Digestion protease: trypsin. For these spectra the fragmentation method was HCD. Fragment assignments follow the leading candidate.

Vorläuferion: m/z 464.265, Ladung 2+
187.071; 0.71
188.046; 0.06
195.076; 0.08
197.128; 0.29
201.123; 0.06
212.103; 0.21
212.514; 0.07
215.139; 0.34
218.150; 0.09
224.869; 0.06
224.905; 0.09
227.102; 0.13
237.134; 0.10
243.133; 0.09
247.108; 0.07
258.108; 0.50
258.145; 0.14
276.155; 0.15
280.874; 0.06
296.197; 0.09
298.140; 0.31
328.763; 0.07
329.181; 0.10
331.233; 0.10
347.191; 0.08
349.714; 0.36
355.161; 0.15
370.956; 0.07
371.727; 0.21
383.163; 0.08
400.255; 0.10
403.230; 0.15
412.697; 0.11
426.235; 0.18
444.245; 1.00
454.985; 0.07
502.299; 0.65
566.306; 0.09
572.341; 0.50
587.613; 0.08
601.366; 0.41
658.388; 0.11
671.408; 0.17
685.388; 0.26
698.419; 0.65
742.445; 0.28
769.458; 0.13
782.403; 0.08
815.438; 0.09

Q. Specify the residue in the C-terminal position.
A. That is arginine (R).

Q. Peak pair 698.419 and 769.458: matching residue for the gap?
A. Between the peaks lies a gap of 71.039, matching alanine (A), for which the residue mass is 71.037.

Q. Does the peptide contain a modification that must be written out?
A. None to report.

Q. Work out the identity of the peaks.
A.
m/z 403.230: y_3
m/z 502.299: y_4
m/z 601.366: y_5
m/z 698.419: y_6
m/z 349.714: y_6²⁺
m/z 769.458: y_7
m/z 426.235: b_5
m/z 212.103: b_3-H2O
m/z 296.197: int(PVV)

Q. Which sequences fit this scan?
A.
  GTAPVVIDR (almost certain)